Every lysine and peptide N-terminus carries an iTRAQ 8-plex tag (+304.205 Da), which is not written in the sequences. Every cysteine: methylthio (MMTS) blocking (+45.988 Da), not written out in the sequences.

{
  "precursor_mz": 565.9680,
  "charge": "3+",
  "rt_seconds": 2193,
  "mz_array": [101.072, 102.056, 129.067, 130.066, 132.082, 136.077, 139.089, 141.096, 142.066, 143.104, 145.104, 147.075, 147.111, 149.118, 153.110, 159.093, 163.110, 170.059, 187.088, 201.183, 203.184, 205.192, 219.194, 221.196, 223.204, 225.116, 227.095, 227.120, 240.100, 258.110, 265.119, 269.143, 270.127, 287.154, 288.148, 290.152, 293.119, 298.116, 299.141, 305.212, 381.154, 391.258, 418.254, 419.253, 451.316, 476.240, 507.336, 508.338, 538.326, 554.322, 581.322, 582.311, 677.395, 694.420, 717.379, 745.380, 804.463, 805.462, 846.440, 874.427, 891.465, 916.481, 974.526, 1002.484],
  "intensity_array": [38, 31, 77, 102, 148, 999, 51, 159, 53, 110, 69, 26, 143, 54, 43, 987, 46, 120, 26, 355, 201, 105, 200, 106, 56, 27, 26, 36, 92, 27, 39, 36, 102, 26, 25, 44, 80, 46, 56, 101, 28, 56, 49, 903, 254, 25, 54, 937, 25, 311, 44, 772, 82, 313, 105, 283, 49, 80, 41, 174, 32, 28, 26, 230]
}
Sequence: NYYEQWGK
Estimated confidence: very high, 99%
Peak assignments: Y immonium at 136.077, W immonium at 159.093, internal EQ at 258.110, whole tag at 305.212, a1 at 391.258, b1 at 419.253, y1 at 451.316, y2 at 508.338, a2 at 554.322, b2 at 582.311, y3-17 at 677.395, y3 at 694.420, a3 at 717.379, b3 at 745.380, y4-18 at 804.463, y4-17 at 805.462, b4 at 874.427, b5 at 1002.484

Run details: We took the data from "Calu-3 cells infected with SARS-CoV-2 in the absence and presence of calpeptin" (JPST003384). The material is from Homo sapiens. Recorded for this sample: strain: Calu-3; material: cells. Proteins were cut into peptides with trypsin. What were the spectra measured on? TripleTOF 5600.